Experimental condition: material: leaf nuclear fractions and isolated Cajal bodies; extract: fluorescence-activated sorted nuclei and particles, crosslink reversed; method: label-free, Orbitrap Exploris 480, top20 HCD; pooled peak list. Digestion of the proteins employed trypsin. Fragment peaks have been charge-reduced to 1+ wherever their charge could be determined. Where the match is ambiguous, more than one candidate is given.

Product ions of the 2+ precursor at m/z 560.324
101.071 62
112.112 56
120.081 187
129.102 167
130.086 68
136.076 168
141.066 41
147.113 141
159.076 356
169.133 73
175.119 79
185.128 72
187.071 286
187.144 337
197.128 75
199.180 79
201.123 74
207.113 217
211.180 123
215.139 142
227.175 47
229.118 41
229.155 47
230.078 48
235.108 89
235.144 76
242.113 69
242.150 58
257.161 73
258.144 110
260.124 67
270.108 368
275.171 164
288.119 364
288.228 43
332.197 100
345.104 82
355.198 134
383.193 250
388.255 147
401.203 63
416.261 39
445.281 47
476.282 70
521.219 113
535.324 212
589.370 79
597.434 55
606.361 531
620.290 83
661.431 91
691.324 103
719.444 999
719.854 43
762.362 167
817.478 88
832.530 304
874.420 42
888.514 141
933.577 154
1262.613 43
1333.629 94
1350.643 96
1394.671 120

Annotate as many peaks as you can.
y1 147.113
y2 275.171
y3 388.255
y4 535.324
y5 606.361
y6 719.444
y7 832.530
y8 933.577
b2 187.071
b3 288.119
b4 401.203
y1-H2O 129.102
y1-NH3 130.086
y2-H2O 257.161
y2-NH3 258.144
b3-H2O 270.108
b4-H2O 383.193
a2 159.076
a3 260.124
internal IA 185.128
internal TI-CO 187.144
internal TI-H2O 197.128
internal II-CO 199.180
internal TI 215.139
internal II 227.175
internal LQ 242.150
internal IAF 332.197
internal IIAF 445.281
immonium Q 101.071
immonium F 120.081

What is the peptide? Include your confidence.
DATIIAFLQK
Est. probability: 99%
Runners-up: none found

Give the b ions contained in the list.
b2, b3 and b4.

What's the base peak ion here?
The ion at m/z 719.444 is y6, corresponding to the last 6 residues (IAFLQK), charge 1+.